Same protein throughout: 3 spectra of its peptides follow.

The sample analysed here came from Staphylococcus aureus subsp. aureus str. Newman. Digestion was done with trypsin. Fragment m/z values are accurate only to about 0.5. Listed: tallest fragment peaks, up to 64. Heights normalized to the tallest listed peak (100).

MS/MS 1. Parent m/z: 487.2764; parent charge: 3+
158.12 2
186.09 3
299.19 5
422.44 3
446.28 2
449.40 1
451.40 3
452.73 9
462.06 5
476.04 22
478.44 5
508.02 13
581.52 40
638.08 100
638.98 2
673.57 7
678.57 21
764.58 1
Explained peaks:
m/z 422.44: y4
m/z 451.40: y8^2+
m/z 508.02: y9^2+
m/z 581.52: y10^2+
m/z 638.08: y11^2+
m/z 673.57: y12^2+
m/z 186.09: b2
m/z 299.19: b3
m/z 446.28: b4
m/z 158.12: a2
Best hit: NALFLHNEVPGIK[Label:13C(6)15N(2)] (very strong)

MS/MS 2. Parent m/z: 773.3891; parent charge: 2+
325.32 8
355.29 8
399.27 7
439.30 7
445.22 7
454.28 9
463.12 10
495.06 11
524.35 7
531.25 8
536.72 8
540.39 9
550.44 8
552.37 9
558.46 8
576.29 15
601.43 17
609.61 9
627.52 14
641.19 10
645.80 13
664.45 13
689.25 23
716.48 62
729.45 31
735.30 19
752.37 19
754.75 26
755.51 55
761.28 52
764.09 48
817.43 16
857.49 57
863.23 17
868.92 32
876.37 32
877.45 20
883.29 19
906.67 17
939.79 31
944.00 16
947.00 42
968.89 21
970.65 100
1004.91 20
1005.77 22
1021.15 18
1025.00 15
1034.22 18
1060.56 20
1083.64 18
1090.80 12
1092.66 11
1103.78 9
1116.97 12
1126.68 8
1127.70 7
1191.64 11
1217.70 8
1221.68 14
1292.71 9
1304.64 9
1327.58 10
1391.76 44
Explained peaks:
m/z 325.32: y3
m/z 454.28: y4
m/z 601.43: y5
m/z 729.45: y6
m/z 857.49: y7
m/z 970.65: y8
m/z 1083.64: y9
m/z 1327.58: y11
m/z 664.45: y11^2+
m/z 463.12: b4
m/z 576.29: b5
m/z 689.25: b6
m/z 817.43: b7
m/z 1092.66: b9
m/z 1221.68: b10
m/z 1292.71: b11
m/z 1391.76: b12
m/z 445.22: b4-H2O
m/z 764.09: parent-H2O^2+
Best hit: MSDEILQQFEAVK[Label:13C(6)15N(2)] (very strong)

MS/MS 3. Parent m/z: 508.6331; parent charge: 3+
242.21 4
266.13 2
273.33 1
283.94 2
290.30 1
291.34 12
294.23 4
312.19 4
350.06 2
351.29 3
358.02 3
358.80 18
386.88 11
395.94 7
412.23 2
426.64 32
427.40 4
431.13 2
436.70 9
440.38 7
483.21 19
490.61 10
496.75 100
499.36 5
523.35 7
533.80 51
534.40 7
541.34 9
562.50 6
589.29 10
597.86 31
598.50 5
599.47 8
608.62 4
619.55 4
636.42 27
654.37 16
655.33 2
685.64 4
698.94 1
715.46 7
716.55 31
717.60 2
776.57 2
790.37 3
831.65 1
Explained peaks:
m/z 291.34: y2
m/z 619.55: y5
m/z 716.55: y6
m/z 358.80: y6^2+
m/z 426.64: y7^2+
m/z 483.21: y8^2+
m/z 533.80: y9^2+
m/z 597.86: y10^2+
m/z 436.70: y11^3+
m/z 685.64: b12^2+
m/z 312.19: b3-H2O
m/z 541.34: b5-H2O
m/z 589.29: y10-H2O^2+ or y10-NH3^2+
m/z 654.37: y11^2+ or b6-H2O
m/z 717.60: y6 iso1
Best hit: ESIQTLK[Label:13C(6)15N(2)]PVNDK[Label:13C(6)15N(2)]K[Label:13C(6)15N(2)] (very strong)

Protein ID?
5-methyltetrahydrofolate-homocysteine methyltransferase (metH, A0A0H3KAS5).

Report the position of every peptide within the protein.
ESIQTLKPVNDKK (280-292), NALFLHNEVPGIK (530-542), MSDEILQQFEAVK (543-555).

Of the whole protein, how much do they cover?
Coverage by residue: 39 of 613 (6%).